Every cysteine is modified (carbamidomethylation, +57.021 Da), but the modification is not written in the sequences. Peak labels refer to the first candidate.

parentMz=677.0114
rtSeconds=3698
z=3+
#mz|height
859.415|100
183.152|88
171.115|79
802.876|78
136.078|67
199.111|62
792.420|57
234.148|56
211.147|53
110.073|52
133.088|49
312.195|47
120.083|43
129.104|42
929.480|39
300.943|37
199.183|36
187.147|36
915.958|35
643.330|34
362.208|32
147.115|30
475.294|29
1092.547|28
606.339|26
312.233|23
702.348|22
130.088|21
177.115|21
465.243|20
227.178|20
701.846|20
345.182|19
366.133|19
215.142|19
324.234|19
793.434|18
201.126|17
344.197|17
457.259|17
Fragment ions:
147.115 → y1 +K
234.148 → y2 +S
362.208 → y3 +Q
475.294 → y4 +I
606.339 → y5 +M
792.420 → y6 +W
929.480 → y7 +H
465.243 → y7^2
1092.547 → y8 +Y
701.846 → y10^2 +YF
802.876 → y12^2 +SD
859.415 → y13^2 +L
915.958 → y14^2 +I
643.330 → y15^3 +P
199.111 → b2 +TP
312.195 → b3 +I
129.104 → y1-18
130.088 → y1-17
344.197 → y3-18
345.182 → y3-17
171.115 → a2
183.152 → PI-28 internal
199.183 → IL-28 internal
201.126 → LS internal
211.147 → PI internal
227.178 → IL internal
324.234 → PIL internal
366.133 → SDY internal
110.073 → immonium H
120.083 → immonium F
136.078 → immonium Y
702.348 → y10^2 iso1
Suggested sequence: TPILSDYFYHWMIQSK - 99%
Theoretical neutral mass: 2027.9815 Da; Precursor error: +15.2 ppm; Matched intensity: 86%; Backbone bonds with an ion: 13 of 15; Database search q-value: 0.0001

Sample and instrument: Recorded for this sample: material: bacterial cells; medium: meat simulation medium; time: exponential growth phase. Proteolytic enzyme: trypsin. Fragmentation: HCD; instrument: Q Exactive HF-X.